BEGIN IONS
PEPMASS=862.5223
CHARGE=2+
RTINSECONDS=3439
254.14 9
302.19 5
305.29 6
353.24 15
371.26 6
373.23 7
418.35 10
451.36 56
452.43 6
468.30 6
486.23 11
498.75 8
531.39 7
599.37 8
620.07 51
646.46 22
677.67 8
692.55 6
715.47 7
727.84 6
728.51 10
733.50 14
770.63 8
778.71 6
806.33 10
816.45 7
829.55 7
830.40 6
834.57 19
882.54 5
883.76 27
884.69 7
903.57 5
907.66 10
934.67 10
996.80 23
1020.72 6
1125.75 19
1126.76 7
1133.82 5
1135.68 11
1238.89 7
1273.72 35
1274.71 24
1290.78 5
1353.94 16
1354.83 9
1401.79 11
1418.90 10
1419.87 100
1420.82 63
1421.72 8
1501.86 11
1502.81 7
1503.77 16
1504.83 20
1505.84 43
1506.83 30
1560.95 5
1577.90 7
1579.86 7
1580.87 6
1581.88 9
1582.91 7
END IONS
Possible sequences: {"(+42.01)-AASVDLELK(+304.21)K(+304.21)": "99%"}
Modified residues: acetylation on the N-terminus, an iTRAQ 8-plex tag on K9 and an iTRAQ 8-plex tag on K10; Bond coverage: 8 of 9; Source protein: Prefoldin subunit 1 (Pfdn1, A0A8I6A4I0); Residues: 2-11
Marked peaks: 451.36 y1; 620.07 y5 2+; 1273.72 b9; 883.76 y2; 1274.71 b9 M+1; 996.80 y3; 1125.75 y4; 1353.94 y6; 353.24 b4-H2O; 486.23 b5; 806.33 y9 2+; 728.51 b7; 254.14 b3-H2O; 1354.83 y6 M+1; 599.37 b6; 677.67 y6 2+; 770.63 y8 2+; 884.69 y2 M+1; 1126.76 y4 M+1; 1238.89 y5; 452.43 y1 M+1; 371.26 b4; 468.30 b5-H2O

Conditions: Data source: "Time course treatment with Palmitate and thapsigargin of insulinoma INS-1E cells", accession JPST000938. The sample material stems from Rattus rattus. Conditions of this sample: material: INS-1E insulinoma cells; strain: INS-1E. Digestion enzyme: trypsin. Fragmentation was carried out by CID, with LTQ Orbitrap Velos as the instrument. Fragments were measured at unit resolution, so match them within 0.5 m/z.